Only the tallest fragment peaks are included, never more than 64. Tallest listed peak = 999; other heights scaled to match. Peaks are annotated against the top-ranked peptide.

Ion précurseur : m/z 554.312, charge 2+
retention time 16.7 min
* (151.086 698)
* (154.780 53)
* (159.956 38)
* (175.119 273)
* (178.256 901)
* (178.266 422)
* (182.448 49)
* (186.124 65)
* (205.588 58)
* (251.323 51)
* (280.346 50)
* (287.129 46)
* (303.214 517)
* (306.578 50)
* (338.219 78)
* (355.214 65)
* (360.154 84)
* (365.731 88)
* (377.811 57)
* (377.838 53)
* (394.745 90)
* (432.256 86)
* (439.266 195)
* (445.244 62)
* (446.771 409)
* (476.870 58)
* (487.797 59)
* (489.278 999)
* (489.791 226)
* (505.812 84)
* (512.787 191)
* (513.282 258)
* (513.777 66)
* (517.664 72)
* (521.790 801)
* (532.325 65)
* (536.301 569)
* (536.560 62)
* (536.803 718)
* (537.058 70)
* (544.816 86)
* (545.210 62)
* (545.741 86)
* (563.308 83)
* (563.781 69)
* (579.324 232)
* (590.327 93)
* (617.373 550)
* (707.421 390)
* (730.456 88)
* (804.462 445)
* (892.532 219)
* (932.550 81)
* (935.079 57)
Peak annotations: 175.119 [y1 +R] | 432.256 [y3 +KE] | 489.278 [y4 +G] | 617.373 [y5 +K] | 730.456 [y6 +I] | 365.731 [y6^2] | 439.266 [y7^2 +F] | 489.791 [y8^2 +T] | 804.462 [b7] | 360.154 [b3-H2O]
Shortlist: {"ETFIKGKER": "very strong"}
Mods: none
Theoretical neutral mass: 1106.6084 Da
Order not shown by the fragments: none

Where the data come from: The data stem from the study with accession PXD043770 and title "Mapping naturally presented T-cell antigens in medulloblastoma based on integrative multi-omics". The sample was prepared from Homo sapiens. The sample: material: brain tumor tissue; clinical group: medulloblastoma; extract: HLA class I immunoprecipitation (W6/32). No protease digestion was performed before the peptides were measured. How were the spectra acquired? On Orbitrap Fusion Lumos, using CID.